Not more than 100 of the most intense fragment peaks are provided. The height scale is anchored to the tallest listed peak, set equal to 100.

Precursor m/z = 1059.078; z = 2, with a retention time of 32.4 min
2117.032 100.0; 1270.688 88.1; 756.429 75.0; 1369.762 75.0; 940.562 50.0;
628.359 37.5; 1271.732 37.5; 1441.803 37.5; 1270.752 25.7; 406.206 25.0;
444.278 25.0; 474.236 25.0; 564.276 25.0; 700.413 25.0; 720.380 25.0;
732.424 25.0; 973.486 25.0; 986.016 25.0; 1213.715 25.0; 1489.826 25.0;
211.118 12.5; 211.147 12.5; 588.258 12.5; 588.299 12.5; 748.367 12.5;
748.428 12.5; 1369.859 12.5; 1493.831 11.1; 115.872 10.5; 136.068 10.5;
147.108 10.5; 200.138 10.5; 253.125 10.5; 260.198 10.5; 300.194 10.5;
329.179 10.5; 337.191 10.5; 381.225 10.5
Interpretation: YELLSAAVGSSVLAGAPSPLSK
Conf.: very likely, 90%
Alternative assignments: none
Elemental formula: C95H157N23O31; Bonds covered: 6 of 21; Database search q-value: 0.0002; Order not shown by the fragments: Y1-A7, G9-V12, L13-A14, G15-A16, P17-S18, P19-K22
Matched peaks: 1270.688 y14, 756.429 y8, 1369.762 y15, 940.562 y10, 628.359 y6, 444.278 y4, 973.486 b10-H2O, 588.299 b5-H2O, 1493.831 y17-H2O, 329.179 SAAV internal

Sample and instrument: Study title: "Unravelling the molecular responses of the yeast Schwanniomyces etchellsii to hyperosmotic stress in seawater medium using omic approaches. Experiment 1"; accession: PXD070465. Schwanniomyces etchellsii was grown in freshwater-based (YPD) or seawater-based (SW-YPD) medium and sampled at different growth stages. Proteomes were compared to find molecular features behind its halotolerance. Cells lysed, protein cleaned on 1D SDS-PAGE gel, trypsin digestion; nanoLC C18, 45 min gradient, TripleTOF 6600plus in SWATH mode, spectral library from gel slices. Sample conditions: organism: Schwanniomyces etchellsii; strain: CECT 11406; material: yeast cells. Proteolysis was carried out with trypsin. The data come from TripleTOF 6600+.